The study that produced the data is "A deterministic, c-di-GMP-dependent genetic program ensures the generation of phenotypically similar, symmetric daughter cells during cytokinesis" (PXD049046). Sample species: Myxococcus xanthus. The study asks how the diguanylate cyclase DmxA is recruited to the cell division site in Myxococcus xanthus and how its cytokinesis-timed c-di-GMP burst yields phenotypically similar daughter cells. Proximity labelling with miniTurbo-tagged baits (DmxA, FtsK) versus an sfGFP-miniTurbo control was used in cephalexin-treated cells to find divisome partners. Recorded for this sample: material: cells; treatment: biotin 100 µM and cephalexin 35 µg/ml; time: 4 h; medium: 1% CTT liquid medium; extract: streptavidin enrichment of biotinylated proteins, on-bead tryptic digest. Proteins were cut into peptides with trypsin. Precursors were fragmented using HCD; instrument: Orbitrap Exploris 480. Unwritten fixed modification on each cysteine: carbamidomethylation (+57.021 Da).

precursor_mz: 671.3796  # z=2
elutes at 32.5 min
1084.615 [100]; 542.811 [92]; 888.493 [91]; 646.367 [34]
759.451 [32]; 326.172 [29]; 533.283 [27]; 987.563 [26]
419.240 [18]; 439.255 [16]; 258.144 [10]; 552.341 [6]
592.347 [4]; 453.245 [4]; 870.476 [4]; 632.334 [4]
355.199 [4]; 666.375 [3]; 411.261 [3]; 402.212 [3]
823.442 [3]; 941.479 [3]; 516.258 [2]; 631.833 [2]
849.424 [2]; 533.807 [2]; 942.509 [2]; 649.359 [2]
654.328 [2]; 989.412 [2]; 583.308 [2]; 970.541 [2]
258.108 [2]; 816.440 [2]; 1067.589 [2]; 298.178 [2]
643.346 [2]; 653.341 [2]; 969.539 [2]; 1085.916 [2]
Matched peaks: y3 +PFR 419.240 | y4 +N 533.283 | y5 +L 646.367 | y6 +I 759.451 | y7 +E 888.493 | y8 +V 987.563 | y9 +P 1084.615 | y9^2+ 542.811 | y10^2+ +V 592.347 | b3 +TGV 258.144 | b4 +P 355.199 | b6 +VE 583.308 | y3-17 402.212 | y4-17 516.258 | y7-18 870.476 | y8-17 970.541 | y9-17 1067.589 | y9-18^2+ 533.807 | int PVE 326.172 | int PVEI 439.255 | int PVEIL 552.341
Peptide: TGVPVEILNPFR
ID confidence: very high, 99%
Other contenders: none
Formula: C62H100N16O17
Share of listed intensity explained: 92%
Measured neutral mass: 1340.745 Da
Order not fixed by the main ion series: T1-G2, P10-R12